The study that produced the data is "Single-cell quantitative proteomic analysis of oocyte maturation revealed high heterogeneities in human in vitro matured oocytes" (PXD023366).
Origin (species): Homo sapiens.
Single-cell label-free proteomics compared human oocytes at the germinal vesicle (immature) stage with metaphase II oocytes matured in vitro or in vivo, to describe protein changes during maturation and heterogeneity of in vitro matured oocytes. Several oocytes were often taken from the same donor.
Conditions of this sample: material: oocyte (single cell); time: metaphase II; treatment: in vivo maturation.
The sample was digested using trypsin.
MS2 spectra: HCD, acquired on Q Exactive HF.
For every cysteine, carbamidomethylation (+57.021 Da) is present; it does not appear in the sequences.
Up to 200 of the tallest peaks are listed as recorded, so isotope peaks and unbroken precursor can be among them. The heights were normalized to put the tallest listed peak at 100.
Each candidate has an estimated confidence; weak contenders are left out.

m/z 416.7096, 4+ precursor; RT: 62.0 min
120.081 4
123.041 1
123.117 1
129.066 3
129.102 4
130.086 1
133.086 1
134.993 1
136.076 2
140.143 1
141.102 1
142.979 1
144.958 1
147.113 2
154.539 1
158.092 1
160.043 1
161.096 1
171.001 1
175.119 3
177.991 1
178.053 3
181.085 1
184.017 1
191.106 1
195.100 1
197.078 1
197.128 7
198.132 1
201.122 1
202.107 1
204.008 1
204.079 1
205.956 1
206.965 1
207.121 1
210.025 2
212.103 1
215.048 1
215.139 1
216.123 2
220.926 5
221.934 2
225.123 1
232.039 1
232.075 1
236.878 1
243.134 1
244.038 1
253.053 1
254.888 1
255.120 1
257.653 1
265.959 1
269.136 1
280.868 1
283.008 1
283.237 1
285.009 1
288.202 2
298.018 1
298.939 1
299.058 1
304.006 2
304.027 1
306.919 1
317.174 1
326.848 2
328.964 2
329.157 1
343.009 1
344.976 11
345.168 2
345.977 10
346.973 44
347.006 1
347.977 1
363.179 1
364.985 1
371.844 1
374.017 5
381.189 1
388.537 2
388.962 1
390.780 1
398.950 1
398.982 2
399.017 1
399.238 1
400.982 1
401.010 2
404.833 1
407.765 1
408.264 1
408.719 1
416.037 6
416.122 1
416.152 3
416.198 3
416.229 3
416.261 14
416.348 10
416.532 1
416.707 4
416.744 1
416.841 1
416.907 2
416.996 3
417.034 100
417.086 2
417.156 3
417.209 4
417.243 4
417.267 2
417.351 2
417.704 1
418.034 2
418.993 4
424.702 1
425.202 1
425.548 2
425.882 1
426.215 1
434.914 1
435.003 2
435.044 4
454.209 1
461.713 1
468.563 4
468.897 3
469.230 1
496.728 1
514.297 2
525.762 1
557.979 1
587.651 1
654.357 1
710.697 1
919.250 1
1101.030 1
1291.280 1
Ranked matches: {"EIEELKELLPEIR with an iron(III) ion in place of three protons (+52.911 Da) (unlocalised)": "low, 40%"}
Measured neutral mass: 1662.809 Da
Peak annotations: 416.707 is precursor^4 | 175.119 is y1 | 288.202 is y2 | 514.297 is y4 | 388.537 is y9^3 | 215.139 is a2 | 525.762 is y8^2 | 461.713 is y7^2 | 399.238 is y3-H2O | 257.653 is y4^2 | 225.123 is b2-H2O | 243.134 is b2 | 158.092 is y1-NH3